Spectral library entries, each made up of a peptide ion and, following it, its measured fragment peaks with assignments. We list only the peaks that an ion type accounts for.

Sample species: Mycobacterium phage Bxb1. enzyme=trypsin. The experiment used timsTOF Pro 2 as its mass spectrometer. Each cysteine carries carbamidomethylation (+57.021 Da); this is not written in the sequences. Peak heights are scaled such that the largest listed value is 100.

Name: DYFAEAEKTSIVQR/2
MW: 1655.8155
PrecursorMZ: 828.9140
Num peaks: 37
251.100 27 a2
279.096 33 b2
286.147 5 y2-NH3
303.174 10 y2
348.153 10 FAE internal
402.243 25 y3
426.163 74 b3
497.200 44 b4
515.327 10 y4
516.295 7 y9 2+
571.812 8 y10-H2O 2+
580.816 34 y10 2+
598.247 15 a5
602.359 53 y5
608.232 8 b5-H2O
616.334 62 y11 2+
626.243 52 b5
669.284 8 a6
679.265 5 b6-H2O
680.862 6 y12-H2O 2+
689.869 85 y12 2+
697.280 43 b6
703.406 100 y6
771.400 43 y13 2+
798.324 7 a7
814.482 7 y7-NH3
819.908 43 precursor-H2O 2+
820.404 47 precursor-NH3 2+
826.321 27 b7
831.501 78 y7
954.416 8 b8
960.544 79 y8
1031.580 88 y9
1055.463 16 b9
1160.621 57 y10
1231.660 38 y11
1378.726 7 y12
ID confidence: 99%